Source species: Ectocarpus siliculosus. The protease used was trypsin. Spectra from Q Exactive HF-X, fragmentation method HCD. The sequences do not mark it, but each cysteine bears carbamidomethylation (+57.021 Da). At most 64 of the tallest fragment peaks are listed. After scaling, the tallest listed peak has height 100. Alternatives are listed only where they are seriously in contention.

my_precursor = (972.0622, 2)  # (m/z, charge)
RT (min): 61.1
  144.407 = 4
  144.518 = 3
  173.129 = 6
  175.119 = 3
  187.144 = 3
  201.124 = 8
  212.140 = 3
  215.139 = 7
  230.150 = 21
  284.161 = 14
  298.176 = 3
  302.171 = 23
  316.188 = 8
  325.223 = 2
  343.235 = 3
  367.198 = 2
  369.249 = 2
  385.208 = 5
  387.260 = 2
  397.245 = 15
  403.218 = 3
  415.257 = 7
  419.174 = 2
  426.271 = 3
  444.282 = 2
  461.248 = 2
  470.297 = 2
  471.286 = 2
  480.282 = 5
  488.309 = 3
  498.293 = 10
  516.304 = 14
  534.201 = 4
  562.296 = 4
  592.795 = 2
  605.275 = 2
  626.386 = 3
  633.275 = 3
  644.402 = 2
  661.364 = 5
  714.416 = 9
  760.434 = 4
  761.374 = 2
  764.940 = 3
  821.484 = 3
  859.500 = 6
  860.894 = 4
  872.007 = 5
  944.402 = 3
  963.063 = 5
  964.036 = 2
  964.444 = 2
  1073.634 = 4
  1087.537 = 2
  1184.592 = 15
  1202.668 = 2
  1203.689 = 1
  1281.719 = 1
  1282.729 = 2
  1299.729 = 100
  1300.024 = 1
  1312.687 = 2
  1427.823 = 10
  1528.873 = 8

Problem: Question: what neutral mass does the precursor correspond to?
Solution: The m/z less the proton mass (1.00728), all multiplied by 2, is 1942.110 Da.

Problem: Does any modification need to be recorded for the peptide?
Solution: None.

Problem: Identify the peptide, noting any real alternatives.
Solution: SITLTKPETIVVVTGATGR (firm)

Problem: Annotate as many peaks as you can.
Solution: a(2) (173.13); y(1) (175.12); int. IT-CO (187.14); b(2) (201.12); int. TK-H2O (212.14); int. IT (215.14); int. TK (230.15); b(3)-H2O (284.16); int. TLT-H2O (298.18); b(3) (302.17); int. TLT (316.19); int. LTK-H2O (325.22); int. LTK (343.24); a(4) (387.26); b(4)-H2O (397.25); b(4) (415.26); int. TLTK (444.28); y(5) (461.25); a(5) (488.31); b(5)-H2O (498.29); b(5) (516.30); y(6) (562.30); b(6)-H2O (626.39); b(6) (644.40); y(7) (661.36); y(14)^2+ (714.42); y(8) (760.43); y(15)^2+ (764.94); y(16)^2+ (821.48); y(9) (859.50); y(17)^2+ (872.01); p-H2O^2+ (963.06); y(11) (1073.63); y(12) (1202.67); y(13)-H2O (1281.72); y(13) (1299.73); y(14) (1427.82); y(15) (1528.87)

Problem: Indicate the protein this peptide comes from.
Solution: NAD(P)-binding domain-containing protein (Esi_0120_0054, D7FIH3), residues 574 to 592.